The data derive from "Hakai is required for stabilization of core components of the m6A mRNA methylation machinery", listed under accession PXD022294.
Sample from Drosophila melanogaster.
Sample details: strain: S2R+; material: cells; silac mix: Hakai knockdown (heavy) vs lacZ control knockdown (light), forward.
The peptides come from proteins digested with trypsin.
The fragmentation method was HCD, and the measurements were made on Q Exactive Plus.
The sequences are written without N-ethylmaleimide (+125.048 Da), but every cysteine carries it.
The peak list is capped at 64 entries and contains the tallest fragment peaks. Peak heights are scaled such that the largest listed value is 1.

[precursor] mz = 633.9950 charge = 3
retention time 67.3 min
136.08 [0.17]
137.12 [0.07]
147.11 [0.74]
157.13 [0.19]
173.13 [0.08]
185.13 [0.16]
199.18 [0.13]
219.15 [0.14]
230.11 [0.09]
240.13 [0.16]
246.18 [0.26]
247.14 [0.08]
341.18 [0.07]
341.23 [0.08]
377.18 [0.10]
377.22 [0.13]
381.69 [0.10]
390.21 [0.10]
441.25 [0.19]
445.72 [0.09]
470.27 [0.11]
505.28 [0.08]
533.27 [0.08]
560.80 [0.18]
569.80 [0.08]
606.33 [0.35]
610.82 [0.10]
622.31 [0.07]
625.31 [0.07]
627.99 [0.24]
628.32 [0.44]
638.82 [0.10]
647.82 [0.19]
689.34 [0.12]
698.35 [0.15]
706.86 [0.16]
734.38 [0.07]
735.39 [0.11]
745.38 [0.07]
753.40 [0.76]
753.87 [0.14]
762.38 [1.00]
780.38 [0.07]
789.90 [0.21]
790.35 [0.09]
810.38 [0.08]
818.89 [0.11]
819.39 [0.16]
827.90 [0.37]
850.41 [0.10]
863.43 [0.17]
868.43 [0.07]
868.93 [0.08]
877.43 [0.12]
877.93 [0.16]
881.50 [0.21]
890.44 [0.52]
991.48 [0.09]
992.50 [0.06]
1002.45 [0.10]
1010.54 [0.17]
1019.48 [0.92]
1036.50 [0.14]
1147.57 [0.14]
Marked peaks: {"136.08": "imm Y", "147.11": "y1", "157.13": "a2", "185.13": "b2", "230.11": "int(TQ)", "246.18": "y2", "341.23": "b3", "377.18": "int(FTQ)", "377.22": "y3", "381.69": "b6^2", "441.25": "y7^2", "445.72": "b7^2", "470.27": "b4", "505.28": "y4", "533.27": "int(QEKF)", "560.80": "y9-H2O^2", "569.80": "y9^2", "606.33": "y5", "625.31": "y10-H2O^2", "627.99": "p-H2O^3", "628.32": "p-NH3^3", "638.82": "b10-H2O^2", "647.82": "b10^2", "689.34": "b11-H2O^2", "698.35": "b11^2", "734.38": "a6", "735.39": "y6-H2O", "753.40": "y6", "753.87": "b12-NH3^2", "762.38": "b6", "818.89": "b13-H2O^2", "819.39": "b13-NH3^2", "827.90": "b13^2", "868.43": "b14-H2O^2", "868.93": "b14-H2O^2 iso1", "877.43": "b14^2", "877.93": "b14^2 iso1", "881.50": "y7", "890.44": "b7", "991.48": "a8", "1002.45": "b8-NH3", "1010.54": "y8", "1019.48": "b8", "1147.57": "b9"}
Top candidate: ALREYEQEKFTQMVK
Match probability: 99%
Competing matches: none
Calculated mass: 1898.9560 Da
Precursor error: +3.8 ppm
Backbone bonds with an ion: 12 of 14
Neutral mass: 1898.963 Da
Residues whose order the peaks leave open: A1-L2, Y5-E6